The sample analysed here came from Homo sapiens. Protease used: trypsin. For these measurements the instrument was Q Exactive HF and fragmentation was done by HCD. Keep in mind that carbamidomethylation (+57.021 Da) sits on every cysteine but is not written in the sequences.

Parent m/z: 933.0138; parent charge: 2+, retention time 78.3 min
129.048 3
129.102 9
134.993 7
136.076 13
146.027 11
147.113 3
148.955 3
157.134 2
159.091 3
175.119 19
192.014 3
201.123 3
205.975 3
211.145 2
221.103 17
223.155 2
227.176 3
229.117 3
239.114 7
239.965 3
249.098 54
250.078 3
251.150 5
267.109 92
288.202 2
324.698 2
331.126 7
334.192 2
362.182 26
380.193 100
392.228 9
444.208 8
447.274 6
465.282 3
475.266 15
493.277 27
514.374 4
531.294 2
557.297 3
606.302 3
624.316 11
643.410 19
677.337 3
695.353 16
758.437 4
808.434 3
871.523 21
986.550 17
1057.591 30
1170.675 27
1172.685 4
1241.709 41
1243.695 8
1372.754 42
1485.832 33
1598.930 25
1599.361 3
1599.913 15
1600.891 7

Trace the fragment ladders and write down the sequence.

Given a precursor m/z of 933.0138 and a charge of 2+, the neutral mass equals 1864.013 Da.

The y-ion series, read from the C-terminus, with a start of 19.018 (water plus a proton):
y1 175.119: +156.101 = R
y2 288.202: +113.083 = L/I
y4 514.374: +226.172 = a mass that would fit L/I + L/I
y5 643.410: +129.036 = E
y6 758.437: +115.027 = D
y7 871.523: +113.086 = L/I
y8 986.550: +115.027 = D
y9 1057.591: +71.041 = A
y10 1170.675: +113.084 = L/I
y11 1241.709: +71.034 = A
y12 1372.754: +131.045 = M
y13 1485.832: +113.078 = L/I
y14 1598.930: +113.098 = L/I
Last y -> MH+ (whole peptide): 266.09 = a gap that could be E + H

b ladder, starting at 1.007 for a proton, read from the N-terminus:
b2 267.109: +266.102 = a gap that could be E + H
b3 380.193: +113.084 = L/I
b4 493.277: +113.084 = L/I
b5 624.316: +131.039 = M
b6 695.353: +71.037 = A
b7 808.434: +113.081 = L/I

That gives [266.102 Da]LLMALADLDE[226.172 Da]LR; these steps do not settle the rest. Leu and Ile weigh the same, so both are written L.

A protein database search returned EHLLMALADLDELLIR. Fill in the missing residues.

EH accounts for the 266.102 gap (calc. 266.102).
LL accounts for the 226.172 gap (calc. 226.168).
Peptide mass: 1864.013 Da (calculated).

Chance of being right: 0.99
Annotation: y1 = 175.119 | y2 = 288.202 | y4 = 514.374 | y5 = 643.410 | y6 = 758.437 | y7 = 871.523 | y8 = 986.550 | y9 = 1057.591 | y10 = 1170.675 | y11 = 1241.709 | y12 = 1372.754 | y13 = 1485.832 | y14 = 1598.930 | b2 = 267.109 | b3 = 380.193 | b4 = 493.277 | b5 = 624.316 | b6 = 695.353 | b7 = 808.434 | b2-H2O = 249.098 | b3-H2O = 362.182 | b4-H2O = 475.266 | b5-H2O = 606.302 | b6-H2O = 677.337 | a2 = 239.114 | a4 = 465.282 | internal DL-CO = 201.123 | internal HL-CO = 223.155 | internal LL = 227.176 | internal DL = 229.117 | internal HL = 251.150